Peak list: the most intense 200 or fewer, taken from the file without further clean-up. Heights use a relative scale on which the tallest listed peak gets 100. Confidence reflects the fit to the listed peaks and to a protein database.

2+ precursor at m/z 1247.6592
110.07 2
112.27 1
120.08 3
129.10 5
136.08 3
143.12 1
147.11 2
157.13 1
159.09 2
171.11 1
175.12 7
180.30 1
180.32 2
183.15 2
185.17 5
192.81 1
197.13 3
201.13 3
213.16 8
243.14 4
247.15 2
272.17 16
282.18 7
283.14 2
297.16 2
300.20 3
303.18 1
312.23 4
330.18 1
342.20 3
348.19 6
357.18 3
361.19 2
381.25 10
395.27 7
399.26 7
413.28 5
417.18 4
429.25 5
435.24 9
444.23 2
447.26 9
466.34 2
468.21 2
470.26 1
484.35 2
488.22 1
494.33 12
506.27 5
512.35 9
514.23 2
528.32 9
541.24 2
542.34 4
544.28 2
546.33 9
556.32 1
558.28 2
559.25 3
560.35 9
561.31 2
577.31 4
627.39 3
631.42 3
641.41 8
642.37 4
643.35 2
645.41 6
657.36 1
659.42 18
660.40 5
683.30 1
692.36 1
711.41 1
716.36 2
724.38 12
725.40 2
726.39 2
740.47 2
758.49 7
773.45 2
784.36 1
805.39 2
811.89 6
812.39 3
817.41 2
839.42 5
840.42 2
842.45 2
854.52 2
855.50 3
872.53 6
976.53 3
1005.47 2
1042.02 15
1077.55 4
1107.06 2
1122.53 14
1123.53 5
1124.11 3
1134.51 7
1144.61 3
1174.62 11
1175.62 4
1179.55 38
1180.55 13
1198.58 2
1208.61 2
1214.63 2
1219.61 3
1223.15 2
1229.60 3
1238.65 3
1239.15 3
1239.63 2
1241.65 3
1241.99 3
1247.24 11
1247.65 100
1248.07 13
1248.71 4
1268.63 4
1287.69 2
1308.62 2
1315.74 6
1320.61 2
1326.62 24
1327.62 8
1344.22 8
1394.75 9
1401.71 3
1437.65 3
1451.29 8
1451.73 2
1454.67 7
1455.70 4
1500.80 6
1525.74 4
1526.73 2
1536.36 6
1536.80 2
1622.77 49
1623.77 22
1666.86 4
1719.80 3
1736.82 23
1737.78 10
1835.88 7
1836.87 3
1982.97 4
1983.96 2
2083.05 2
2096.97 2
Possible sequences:
#1 VIVSLFVNPAQFGPGEDFAAYPR (confidence 0.90)
Error: +13.9 ppm; Matched intensity: 63%; Taxon: Nitratidesulfovibrio vulgaris; Stretches of unproven order: V1-I2, P14-E16
Marked peaks:
| m/z | ion |
|---|---|
| 120.08 | Imm-F |
| 136.08 | Imm-Y |
| 175.12 | y1 |
| 185.17 | a2 |
| 201.13 | int. SL |
| 213.16 | b2 |
| 247.15 | int. FV |
| 272.17 | y2 |
| 282.18 | int. IVS-H2O |
| 283.14 | int. NPA |
| 297.16 | int. PAQ |
| 300.20 | int. IVS |
| 312.23 | b3 |
| 348.19 | int. SLF |
| 361.19 | int. FVN |
| 381.25 | b4-H2O |
| 399.26 | b4 |
| 413.28 | int. IVSL |
| 435.24 | y3 |
| 444.23 | int. PAQF |
| 447.26 | int. VSLF |
| 494.33 | b5-H2O |
| 506.27 | y4 |
| 512.35 | b5 |
| 577.31 | y5 |
| 631.42 | a6 |
| 641.41 | b6-H2O |
| 659.42 | b6 |
| 724.38 | y6 |
| 740.47 | b7-H2O |
| 758.49 | b7 |
| 811.89 | y15^2+ |
| 812.39 | y15^2+ isotope |
| 839.42 | y7 |
| 840.42 | y7 isotope |
| 854.52 | b8-H2O |
| 855.50 | b8-NH3 |
| 872.53 | b8 |
| 1122.53 | y10 |
| 1123.53 | y10 isotope |
| 1179.55 | y11 |
| 1180.55 | y11 isotope |
| 1238.65 | parent-H2O^2+ |
| 1239.15 | parent-H2O^2+ isotope |
| 1247.65 | parent^2+ |
| 1308.62 | y12-H2O |
| 1315.74 | b12 |
| 1326.62 | y12 |
| 1327.62 | y12 isotope |
| 1437.65 | y13-NH3 |
| 1454.67 | y13 |
| 1525.74 | y14 |
| 1622.77 | y15 |
| 1623.77 | y15 isotope |
| 1719.80 | y16-NH3 |
| 1736.82 | y16 |
| 1835.88 | y17 |
| 1836.87 | y17 isotope |
| 1982.97 | y18 |
| 1983.96 | y18 isotope |
Likely co-fragmented peptide: IEVAPGFDPTSIEYGFDAAQVLR, 2+, precursor 1248.13. Ions: b2 243.14, b3 342.20, y9 976.53, y11 1268.63, y15 1666.86

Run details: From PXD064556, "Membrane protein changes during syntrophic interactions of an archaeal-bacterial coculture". The study covers Nitratidesulfovibrio vulgaris str. Hildenborough and Methanococcus maripaludis S2. Sample conditions: material: whole cells; medium: CCMA medium, anaerobic, 37 °C; time: stationary phase. Proteins were cut into peptides with trypsin. MS2 spectra: HCD, acquired on Orbitrap Exploris 480.